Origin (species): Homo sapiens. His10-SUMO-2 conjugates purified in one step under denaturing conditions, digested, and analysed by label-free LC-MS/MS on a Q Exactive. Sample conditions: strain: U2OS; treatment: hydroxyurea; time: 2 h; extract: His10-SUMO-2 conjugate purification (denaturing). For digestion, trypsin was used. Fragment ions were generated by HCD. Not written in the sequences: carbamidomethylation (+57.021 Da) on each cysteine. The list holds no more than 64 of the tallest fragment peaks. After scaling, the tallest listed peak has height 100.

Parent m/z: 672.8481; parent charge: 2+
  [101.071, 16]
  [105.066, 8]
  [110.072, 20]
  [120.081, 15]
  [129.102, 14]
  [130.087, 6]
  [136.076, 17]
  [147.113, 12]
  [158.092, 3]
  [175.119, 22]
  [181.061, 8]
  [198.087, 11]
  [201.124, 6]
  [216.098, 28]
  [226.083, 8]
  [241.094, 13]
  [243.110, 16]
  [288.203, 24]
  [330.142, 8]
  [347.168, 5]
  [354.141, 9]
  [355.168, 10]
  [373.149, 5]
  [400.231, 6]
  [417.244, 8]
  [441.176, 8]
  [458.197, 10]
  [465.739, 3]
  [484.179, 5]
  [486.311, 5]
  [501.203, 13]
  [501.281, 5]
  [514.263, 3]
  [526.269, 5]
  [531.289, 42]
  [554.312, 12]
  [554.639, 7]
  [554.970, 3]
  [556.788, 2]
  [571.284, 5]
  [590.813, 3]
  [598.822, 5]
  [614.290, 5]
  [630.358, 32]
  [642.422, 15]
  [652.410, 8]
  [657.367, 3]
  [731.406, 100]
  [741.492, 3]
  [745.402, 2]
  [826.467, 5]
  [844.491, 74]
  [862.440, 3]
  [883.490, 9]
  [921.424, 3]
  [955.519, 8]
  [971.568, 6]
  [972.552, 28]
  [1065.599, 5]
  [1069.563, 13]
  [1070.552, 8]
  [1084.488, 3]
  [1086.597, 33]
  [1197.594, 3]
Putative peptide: [+43.0058]-SQNQLTVNELR - 0.99
Molecular formula: C54H93N19O21
Error: +1.7 ppm
Matched intensity: 59%
Bond coverage: 9 of 10
From protein: Lysine-specific demethylase 5B (KDM5B, Q9UGL1)
Position in protein: 833-843
Order taken from the database: S1-Q2
Marked peaks: imm. Q = 101.071 | y1-NH3 = 158.092 | y1 = 175.119 | internal-TV = 201.124 | b2-H2O = 241.094 | internal-QN = 243.110 | y2 = 288.203 | b3 = 373.149 | y3 = 417.244 | b4-NH3 = 484.179 | b4 = 501.203 | y4-NH3 = 514.263 | y4 = 531.289 | y10-H2O++ = 598.822 | b5 = 614.290 | y5 = 630.358 | y6 = 731.406 | y7 = 844.491 | y8-NH3 = 955.519 | y8 = 972.552 | y9-NH3 = 1069.563 | y9 = 1086.597